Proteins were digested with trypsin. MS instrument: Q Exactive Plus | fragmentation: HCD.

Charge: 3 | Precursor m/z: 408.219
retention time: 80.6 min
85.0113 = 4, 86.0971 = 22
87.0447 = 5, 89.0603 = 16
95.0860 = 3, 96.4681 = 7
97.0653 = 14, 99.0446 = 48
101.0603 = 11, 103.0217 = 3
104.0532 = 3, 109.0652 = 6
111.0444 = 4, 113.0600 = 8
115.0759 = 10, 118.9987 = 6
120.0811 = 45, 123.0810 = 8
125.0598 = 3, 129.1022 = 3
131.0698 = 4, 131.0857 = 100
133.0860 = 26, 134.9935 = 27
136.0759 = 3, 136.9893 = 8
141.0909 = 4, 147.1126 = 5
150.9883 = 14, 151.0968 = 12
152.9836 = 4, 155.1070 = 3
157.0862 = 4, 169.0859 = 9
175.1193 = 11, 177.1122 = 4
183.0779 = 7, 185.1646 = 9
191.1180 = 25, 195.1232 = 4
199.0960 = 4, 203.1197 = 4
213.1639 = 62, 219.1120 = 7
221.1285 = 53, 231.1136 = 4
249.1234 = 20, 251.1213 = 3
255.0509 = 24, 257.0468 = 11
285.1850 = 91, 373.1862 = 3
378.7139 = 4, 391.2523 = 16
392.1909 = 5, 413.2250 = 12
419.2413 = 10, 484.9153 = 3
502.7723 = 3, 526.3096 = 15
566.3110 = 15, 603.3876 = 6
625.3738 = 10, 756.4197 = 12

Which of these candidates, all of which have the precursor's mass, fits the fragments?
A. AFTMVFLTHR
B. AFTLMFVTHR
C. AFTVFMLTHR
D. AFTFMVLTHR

D
Matched b and y ions: 5 for A, 4 for B, 5 for C and 8 for D.

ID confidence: 0.99
Peak labels: [(175.1193, "y1"), (413.2250, "y3"), (526.3096, "y4"), (625.3738, "y5"), (756.4197, "y6"), (378.7139, "y6^2+"), (502.7723, "y8^2+"), (219.1120, "b2"), (191.1180, "a2"), (86.0971, "imm(L/I)"), (104.0532, "imm(M)"), (120.0811, "imm(F)")]